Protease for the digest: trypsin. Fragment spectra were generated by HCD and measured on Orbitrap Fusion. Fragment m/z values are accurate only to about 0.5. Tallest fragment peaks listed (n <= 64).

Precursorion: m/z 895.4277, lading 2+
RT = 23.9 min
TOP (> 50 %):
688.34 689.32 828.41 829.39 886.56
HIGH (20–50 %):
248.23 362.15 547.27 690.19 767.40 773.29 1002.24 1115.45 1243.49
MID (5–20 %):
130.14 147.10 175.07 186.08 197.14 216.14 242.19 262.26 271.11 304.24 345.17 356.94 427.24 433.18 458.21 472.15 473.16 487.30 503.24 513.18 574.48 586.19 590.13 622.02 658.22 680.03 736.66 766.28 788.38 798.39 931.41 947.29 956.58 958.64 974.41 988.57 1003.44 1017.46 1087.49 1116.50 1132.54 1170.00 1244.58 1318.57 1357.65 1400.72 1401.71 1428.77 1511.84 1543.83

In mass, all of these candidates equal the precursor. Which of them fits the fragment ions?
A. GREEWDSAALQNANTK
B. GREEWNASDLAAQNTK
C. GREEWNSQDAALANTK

GREEWDSAALQNANTK, option A. Matching b and y ions: 19 for A, 10 for B and 14 for C.

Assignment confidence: 0.99
Fragment ions:
* 130.14 = y1-NH3
* 147.10 = y1
* 186.08 = a2
* 197.14 = b2-NH3
* 248.23 = y2
* 345.17 = y3-NH3
* 362.15 = y3
* 433.18 = y4
* 472.15 = b4
* 547.27 = y5
* 658.22 = b5
* 773.29 = b6
* 788.38 = y7
* 886.56 = precursor-H2O++
* 931.41 = b8
* 974.41 = a9
* 1002.24 = b9
* 1017.46 = y10
* 1087.49 = a10
* 1115.45 = b10
* 1116.50 = b10 13C
* 1132.54 = y11
* 1243.49 = b11
* 1244.58 = b11 13C
* 1318.57 = y12
* 1357.65 = b12